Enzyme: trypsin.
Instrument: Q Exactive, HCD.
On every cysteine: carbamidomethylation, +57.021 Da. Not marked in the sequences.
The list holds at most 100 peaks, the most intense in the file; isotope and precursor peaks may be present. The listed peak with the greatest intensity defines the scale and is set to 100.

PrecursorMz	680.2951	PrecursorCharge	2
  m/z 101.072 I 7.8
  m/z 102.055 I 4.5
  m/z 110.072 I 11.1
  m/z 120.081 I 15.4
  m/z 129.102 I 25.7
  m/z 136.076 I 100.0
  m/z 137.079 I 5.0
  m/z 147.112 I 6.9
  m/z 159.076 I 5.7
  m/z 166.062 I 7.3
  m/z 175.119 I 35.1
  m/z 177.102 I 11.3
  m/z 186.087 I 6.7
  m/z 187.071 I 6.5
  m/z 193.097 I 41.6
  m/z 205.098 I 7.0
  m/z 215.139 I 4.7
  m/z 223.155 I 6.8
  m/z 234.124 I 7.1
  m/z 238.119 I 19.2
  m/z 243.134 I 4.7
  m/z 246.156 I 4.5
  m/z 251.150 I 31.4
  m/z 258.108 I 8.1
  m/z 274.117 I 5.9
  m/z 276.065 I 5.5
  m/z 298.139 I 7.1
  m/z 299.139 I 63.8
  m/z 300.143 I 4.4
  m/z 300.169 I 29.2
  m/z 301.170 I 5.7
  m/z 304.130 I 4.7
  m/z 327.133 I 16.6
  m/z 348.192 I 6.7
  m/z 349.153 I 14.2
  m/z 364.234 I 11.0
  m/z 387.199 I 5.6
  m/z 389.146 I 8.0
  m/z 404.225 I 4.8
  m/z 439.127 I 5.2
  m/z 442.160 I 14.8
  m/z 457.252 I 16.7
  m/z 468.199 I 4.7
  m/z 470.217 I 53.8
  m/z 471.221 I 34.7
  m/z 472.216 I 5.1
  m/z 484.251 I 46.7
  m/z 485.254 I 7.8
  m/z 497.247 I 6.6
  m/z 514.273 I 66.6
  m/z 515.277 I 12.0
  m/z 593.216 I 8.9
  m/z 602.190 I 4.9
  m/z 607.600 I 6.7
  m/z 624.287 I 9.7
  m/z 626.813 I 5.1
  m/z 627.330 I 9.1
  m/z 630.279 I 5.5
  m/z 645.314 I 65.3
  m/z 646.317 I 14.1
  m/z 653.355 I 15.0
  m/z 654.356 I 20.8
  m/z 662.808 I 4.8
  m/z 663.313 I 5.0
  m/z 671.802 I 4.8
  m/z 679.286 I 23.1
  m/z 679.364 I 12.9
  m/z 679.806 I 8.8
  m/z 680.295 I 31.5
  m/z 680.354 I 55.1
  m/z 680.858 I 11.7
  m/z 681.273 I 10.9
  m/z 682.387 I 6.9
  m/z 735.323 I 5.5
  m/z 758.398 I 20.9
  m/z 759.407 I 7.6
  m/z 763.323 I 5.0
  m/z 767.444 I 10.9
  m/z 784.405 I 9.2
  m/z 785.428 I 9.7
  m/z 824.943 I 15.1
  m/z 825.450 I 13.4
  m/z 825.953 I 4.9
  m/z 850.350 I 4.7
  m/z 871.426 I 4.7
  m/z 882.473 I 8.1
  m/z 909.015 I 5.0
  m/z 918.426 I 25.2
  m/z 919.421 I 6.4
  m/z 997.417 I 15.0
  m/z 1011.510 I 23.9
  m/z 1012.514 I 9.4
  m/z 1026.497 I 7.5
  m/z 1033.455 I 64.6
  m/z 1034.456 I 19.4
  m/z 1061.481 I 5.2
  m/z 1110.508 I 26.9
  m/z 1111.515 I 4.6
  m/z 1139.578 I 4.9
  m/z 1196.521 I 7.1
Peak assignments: 175.12 y1 | 246.16 y2 | 457.25 y4 | 514.27 y5 | 645.31 y6 | 758.40 y7 | 918.43 y8 | 1033.46 y9 | 1196.52 y10 | 327.13 b2 | 442.16 b3 | 602.19 b4 | 497.25 y5-NH3 | 299.14 a2 | 680.30 precursor++ | 389.15 int DCL | 439.13 int YDC | 136.08 imm Y | 137.08 imm Y isotope | 300.14 a2 isotope | 515.28 y5 isotope | 646.32 y6 isotope | 759.41 y7 isotope | 1034.46 y9 isotope
Proposed peptides: {"YYDCLMGPNAR": "99%"}
Mods: only the fixed ones | Formula: C58H86N16O18S2 | Precursor mass error: +0.7 ppm | Explained intensity: 40% | Bond coverage: 9 of 10 | Measured neutral mass: 1358.576 Da | Termini: one end was not made by the enzyme